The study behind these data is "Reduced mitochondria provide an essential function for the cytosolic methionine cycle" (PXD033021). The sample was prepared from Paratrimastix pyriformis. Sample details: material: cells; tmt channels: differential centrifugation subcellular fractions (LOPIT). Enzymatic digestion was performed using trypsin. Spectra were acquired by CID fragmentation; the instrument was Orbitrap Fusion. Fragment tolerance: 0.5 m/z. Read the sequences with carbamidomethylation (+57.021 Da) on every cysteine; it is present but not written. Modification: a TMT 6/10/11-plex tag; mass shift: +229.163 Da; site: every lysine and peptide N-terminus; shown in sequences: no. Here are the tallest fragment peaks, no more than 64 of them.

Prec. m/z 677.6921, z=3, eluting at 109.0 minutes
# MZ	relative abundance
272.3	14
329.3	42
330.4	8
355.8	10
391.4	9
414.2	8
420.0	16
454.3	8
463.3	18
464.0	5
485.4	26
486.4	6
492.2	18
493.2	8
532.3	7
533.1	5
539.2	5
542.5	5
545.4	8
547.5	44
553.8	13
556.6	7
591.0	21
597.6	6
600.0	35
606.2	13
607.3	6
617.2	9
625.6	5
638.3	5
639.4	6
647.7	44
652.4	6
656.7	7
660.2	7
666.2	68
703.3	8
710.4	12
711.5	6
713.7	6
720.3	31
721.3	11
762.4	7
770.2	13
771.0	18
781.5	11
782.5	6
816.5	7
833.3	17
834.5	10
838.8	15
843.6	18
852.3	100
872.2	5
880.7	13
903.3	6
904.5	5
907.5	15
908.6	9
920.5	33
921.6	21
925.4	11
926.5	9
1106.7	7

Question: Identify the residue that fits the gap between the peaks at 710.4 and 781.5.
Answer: Observed difference: 71.1. Matching residue: alanine (A). Residue mass: 71.0.

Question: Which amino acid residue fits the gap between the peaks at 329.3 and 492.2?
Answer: Taking the difference yields 162.9, in agreement with tyrosine (Y), residue mass 163.1.

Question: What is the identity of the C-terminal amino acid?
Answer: Arginine, R.

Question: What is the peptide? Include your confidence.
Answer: AIAPGAAGSWSLNNYGPR
Confidence: 0.99

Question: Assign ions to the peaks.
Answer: 272.3 -> y2, 329.3 -> y3, 355.8 -> b6^2+, 391.4 -> b7^2+, 414.2 -> b2, 454.3 -> b9-18^2+, 463.3 -> b9^2+, 485.4 -> b3, 486.4 -> b3 isotope, 492.2 -> y4, 547.5 -> b10-18^2+, 553.8 -> y9^2+, 556.6 -> b10^2+, 591.0 -> b11-18^2+, 597.6 -> y10^2+, 600.0 -> b11^2+, 606.2 -> y5, 607.3 -> y5 isotope, 639.4 -> b5, 647.7 -> b12-18^2+, 703.3 -> y6-17, 710.4 -> b6, 711.5 -> b6 isotope, 720.3 -> y6, 721.3 -> y6 isotope, 770.2 -> b14^2+, 781.5 -> b7, 782.5 -> b7 isotope, 833.3 -> y7, 834.5 -> y7 isotope, 852.3 -> b15^2+, 880.7 -> b16^2+, 907.5 -> b9-18, 908.6 -> b9-18 isotope, 920.5 -> y8, 921.6 -> y8 isotope, 925.4 -> b9, 1106.7 -> y9

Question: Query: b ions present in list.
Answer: b2, b3, b5, b6, b7, b9, b10, b11, b14, b15 and b16.

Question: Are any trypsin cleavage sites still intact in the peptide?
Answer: No missed cleavages.

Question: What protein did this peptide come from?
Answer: 2-hydroxy-3-oxopropionate reductase (PAPYR_5753, A0ABQ8UJZ9), residues 210 to 227.

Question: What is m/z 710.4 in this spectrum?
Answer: m/z 710.4 is b6: the first 6 residues (AIAPGA), charge 1+.